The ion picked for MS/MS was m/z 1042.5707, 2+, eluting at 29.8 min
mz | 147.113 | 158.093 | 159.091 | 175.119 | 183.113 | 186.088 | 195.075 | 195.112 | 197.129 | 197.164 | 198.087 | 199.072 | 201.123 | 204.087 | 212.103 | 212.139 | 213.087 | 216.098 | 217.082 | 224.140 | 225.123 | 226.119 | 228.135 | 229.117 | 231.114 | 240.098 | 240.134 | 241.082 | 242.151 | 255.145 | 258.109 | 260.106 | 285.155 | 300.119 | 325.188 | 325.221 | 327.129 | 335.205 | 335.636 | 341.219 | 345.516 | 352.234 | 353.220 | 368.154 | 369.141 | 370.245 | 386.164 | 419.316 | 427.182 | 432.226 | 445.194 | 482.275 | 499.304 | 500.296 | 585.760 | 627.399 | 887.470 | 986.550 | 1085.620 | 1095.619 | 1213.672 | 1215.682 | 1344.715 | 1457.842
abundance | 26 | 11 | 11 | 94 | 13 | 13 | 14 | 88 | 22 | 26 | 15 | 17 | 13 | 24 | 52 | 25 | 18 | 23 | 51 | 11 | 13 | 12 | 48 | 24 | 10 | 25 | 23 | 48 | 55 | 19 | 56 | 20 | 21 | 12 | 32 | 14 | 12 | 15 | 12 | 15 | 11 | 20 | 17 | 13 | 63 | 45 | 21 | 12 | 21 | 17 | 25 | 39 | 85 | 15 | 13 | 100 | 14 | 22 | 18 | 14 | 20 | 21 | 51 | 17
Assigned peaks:
- y(1) +R, 175.119
- y(4) +PNI, 499.304
- y(5) +K, 627.399
- y(7) +ME, 887.470
- y(8) +V, 986.550
- y(9) +V, 1085.620
- y(11) +GA, 1213.672
- y(12) +M, 1344.715
- b(3) +KLQ, 370.245
- y(1)-NH3, 158.093
- y(4)-NH3, 482.275
- b(3)-H2O, 352.234
- b(3)-NH3, 353.220
- internal GAV, 228.135
- internal MGA, 260.106
- internal PNI, 325.188
Peptide call: KLQEQLMGAVVMEKPNIR
Estimated probability: 99%
Could also be: -
PTMs: none
Monoisotopic mass: 2083.1282 Da
Mass error: -0.6 ppm
Bonds covered: 9 of 17
Protein: Vacuolar protein sorting-associated protein 4A (VPS4A, Q9UN37)
Residues: 108-125
Neutral mass: 2083.127 Da
Order not shown by the fragments: K1-Q3, E4-L6, G8-A9, M12-E13, P15-I17

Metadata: Sample: Homo sapiens. Sample conditions: material: urinary exosomes. The protease here was trypsin. Acquired with HCD fragmentation.